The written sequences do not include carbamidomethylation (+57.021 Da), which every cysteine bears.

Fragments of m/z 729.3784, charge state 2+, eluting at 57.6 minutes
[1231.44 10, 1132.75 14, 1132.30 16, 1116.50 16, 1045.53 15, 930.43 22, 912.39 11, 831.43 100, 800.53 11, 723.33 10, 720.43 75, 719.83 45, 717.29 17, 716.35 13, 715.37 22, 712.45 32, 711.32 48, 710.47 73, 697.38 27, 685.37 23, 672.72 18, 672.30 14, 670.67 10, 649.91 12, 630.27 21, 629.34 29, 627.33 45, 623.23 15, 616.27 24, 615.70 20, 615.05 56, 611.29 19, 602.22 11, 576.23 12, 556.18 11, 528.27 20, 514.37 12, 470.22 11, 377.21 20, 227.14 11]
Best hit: ILVSDVTPGSQADR (confidence 99%)
Modified residues: none
Formula: C61H104N18O23
Calculated monoisotopic mass: 1456.7522 Da
Precursor mass error: -6.8 ppm
Share of listed intensity explained: 43%
Backbone bonds with an ion: 6 of 13
Order taken from the database: V3-S4, T7-G9, S10-R14
Peak assignments:
- b2, 227.14
- y10-H2O(2+), 514.37
- b5, 528.27
- y5, 576.23
- b6, 627.33
- y13(2+), 672.72
- b7-H2O, 710.47
- parent-H2O(2+), 720.43
- y8, 831.43
- y9-H2O, 912.39
- y9, 930.43
- y10, 1045.53
- y12, 1231.44

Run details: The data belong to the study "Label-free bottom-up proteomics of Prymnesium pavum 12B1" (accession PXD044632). Taxon: Prymnesium parvum. The sample: strain: 12B1; material: lyophilized cell pellet; extract: tryptic peptides (urea/SDS lysate). enzyme=trypsin. For these measurements the instrument was Orbitrap Fusion and fragmentation was done by CID. Fragments were measured at unit resolution, so match them within 0.5 m/z.